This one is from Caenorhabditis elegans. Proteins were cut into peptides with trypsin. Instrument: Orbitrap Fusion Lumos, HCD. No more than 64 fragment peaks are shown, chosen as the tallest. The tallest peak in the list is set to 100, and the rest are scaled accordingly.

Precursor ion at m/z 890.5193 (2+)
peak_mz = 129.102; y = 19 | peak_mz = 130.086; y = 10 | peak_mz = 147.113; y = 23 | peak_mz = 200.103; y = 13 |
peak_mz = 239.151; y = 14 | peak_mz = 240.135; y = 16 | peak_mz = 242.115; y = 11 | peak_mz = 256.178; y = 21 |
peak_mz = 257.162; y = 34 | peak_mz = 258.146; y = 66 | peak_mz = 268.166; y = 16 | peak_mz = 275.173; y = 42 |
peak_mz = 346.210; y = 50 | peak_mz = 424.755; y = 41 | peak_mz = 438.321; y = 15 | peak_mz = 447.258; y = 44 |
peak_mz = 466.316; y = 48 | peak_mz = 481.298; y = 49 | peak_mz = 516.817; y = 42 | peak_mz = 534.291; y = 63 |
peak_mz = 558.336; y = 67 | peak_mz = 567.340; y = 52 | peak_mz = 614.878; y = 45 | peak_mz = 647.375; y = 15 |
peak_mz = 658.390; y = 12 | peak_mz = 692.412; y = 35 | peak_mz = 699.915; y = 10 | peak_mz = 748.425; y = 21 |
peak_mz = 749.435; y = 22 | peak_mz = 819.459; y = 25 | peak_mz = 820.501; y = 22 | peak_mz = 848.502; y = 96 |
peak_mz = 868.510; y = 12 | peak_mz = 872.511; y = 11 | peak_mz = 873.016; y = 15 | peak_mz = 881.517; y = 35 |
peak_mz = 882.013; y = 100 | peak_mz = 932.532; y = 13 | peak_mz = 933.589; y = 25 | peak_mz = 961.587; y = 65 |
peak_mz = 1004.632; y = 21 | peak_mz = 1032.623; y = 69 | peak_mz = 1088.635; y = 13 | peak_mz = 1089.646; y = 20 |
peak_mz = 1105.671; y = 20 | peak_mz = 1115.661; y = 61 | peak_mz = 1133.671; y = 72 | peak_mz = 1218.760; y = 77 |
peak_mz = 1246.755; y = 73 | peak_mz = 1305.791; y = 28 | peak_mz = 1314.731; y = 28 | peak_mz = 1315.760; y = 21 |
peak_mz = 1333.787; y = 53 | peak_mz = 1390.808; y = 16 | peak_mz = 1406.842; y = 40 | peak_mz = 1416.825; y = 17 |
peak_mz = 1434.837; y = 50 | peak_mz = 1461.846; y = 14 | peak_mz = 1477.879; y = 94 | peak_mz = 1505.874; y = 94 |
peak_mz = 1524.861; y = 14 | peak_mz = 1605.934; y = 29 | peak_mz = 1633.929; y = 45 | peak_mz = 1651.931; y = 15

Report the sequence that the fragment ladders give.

Precursor neutral mass is 1779.024 Da (m/z 890.5193, charge state 2+).

The y series goes from the C-terminus, and its starting value is water plus a proton (19.018):
y1 147.113: +128.095 = K
y2 275.173: +128.060 = Q
y3 346.210: +71.037 = A
y4 447.258: +101.048 = T
y5 534.291: +87.033 = S
y6 647.375: +113.084 = L/I
y7 748.425: +101.050 = T
y8 819.459: +71.034 = A
y(n) 1088.635: +269.176 = tentatively L/I + R, order unknown
y(n) 1314.731: +226.096 = tentatively E + P, order unknown
y(n) 1524.861: +210.130 = tentatively L/I + P, order unknown
From the final y ion to the full peptide (MH+): 255.17 = tentatively R + V, order unknown

b ions read from the N-terminal end; the starting point is a proton (1.007):
b2 256.178: +255.171 = tentatively R + V, order unknown
b4 466.316: +210.138 = tentatively L/I + P, order unknown
b6 692.412: +226.096 = tentatively E + P, order unknown
b7 749.435: +57.023 = G
b8 848.502: +99.067 = V
b9 961.587: +113.085 = L/I
b10 1032.623: +71.036 = A
b11 1133.671: +101.048 = T
b12 1246.755: +113.084 = L/I
b13 1333.787: +87.032 = S
b14 1434.837: +101.050 = T
b15 1505.874: +71.037 = A
b16 1633.929: +128.055 = Q
Beyond the last b ion, up to the whole peptide (MH+, less water): 128.09 = K

Reading, N- to C-terminus: <gap 255.171><gap 210.138><gap 226.096>GVLATLSTAQK (unresolved stretches are given as masses). I and L are not distinguished.

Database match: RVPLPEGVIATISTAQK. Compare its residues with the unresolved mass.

255.171: RV, 255.170 by calculation
210.138: PL, 210.137 by calculation
226.096: PE, 226.095 by calculation
Peptide mass: 1779.025 Da (calculated).

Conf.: 99%
Peak labels: {"y1-H2O": 129.102, "y1-NH3": 130.086, "y1": 147.113, "AQ internal": 200.103, "b2-NH3": 239.151, "b2": 256.178, "y2-H2O": 257.162, "y2-NH3": 258.146, "y2": 275.173, "y3": 346.210, "b8 2+": 424.755, "a4": 438.321, "y4": 447.258, "b4": 466.316, "b9 2+": 481.298, "b10 2+": 516.817, "y5": 534.291, "b11-H2O 2+": 558.336, "b11 2+": 567.340, "b12-H2O 2+": 614.878, "y6": 647.375, "b13-H2O 2+": 658.390, "b6": 692.412, "y7": 748.425, "b7": 749.435, "y8": 819.459, "b8": 848.502, "precursor-H2O 2+": 881.517, "precursor-NH3 2+": 882.013, "a9": 933.589, "b9": 961.587, "a10": 1004.632, "b10": 1032.623, "y11": 1088.635, "a11": 1105.671, "b11-H2O": 1115.661, "b11": 1133.671, "a12": 1218.760, "b12": 1246.755, "a13": 1305.791, "y13": 1314.731, "b13": 1333.787, "a14": 1406.842, "b14-H2O": 1416.825, "b14": 1434.837, "a15": 1477.879, "b15": 1505.874, "y15": 1524.861, "y16-H2O": 1605.934, "b16": 1633.929}